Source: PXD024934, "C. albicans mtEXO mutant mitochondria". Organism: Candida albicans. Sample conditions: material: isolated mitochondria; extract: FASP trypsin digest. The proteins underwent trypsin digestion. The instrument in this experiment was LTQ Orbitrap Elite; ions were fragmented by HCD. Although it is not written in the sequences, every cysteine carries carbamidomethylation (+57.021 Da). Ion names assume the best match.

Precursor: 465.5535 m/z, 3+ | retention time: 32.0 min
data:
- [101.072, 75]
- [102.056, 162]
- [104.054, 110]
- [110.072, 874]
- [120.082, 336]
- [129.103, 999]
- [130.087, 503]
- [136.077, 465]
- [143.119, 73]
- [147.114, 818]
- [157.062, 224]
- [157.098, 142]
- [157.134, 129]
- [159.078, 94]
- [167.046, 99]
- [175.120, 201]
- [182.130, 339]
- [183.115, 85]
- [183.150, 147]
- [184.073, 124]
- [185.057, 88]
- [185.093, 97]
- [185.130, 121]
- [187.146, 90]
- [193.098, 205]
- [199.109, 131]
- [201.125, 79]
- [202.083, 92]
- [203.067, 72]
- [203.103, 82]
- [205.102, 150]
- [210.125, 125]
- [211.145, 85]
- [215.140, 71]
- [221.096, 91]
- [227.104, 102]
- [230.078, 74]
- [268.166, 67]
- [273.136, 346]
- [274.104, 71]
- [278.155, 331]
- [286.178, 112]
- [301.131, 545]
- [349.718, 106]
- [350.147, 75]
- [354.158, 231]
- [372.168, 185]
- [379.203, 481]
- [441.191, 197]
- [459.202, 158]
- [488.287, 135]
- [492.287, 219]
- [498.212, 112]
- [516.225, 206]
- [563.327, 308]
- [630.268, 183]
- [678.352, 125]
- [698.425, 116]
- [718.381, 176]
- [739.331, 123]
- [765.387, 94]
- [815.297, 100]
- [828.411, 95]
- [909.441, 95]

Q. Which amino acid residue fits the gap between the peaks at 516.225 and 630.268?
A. The two peaks differ by 114.043; this matches asparagine (N), residue mass 114.043.

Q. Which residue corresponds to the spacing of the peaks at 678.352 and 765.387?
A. Gap: 87.035 | Match: serine (S) | Residue mass: 87.032

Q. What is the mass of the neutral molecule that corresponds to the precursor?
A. 1393.639 Da, found by subtracting 1.00728 from the m/z and multiplying the difference by 3.

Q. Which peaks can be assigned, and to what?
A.
147.114  y1
278.155  y2
379.203  y3
492.287  y4
563.327  y5
678.352  y6
765.387  y7
301.131  b2
372.168  b3
459.202  b4
516.225  b5
630.268  b6
129.103  y1-H2O
130.087  y1-NH3
354.158  b3-H2O
441.191  b4-H2O
498.212  b5-H2O
350.147  b7-H2O^2
815.297  b8-NH3
273.136  a2
157.134  internal AI-CO
159.078  internal AS
184.073  internal NS-H2O
185.057  internal SD-H2O
185.130  internal AI
187.146  internal IT-CO
202.083  internal NS
203.067  internal SD
215.140  internal IT
268.166  internal AIT-H2O
274.104  internal SDA
286.178  internal AIT
104.054  M immonium
110.072  H immonium
136.077  Y immonium

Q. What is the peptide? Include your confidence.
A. HYASGNSDAITMK
Est. probability: 0.99
Other candidates: none

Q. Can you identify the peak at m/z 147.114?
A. The peak at m/z 147.114 is the ion y1, which here means the last residue (K), charge 1+.

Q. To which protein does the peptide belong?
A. Protein kinase (ABC1, A0A1D8PCI9), residues 160 to 172.

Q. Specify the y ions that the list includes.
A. y1, y2, y3, y4, y5, y6 and y7.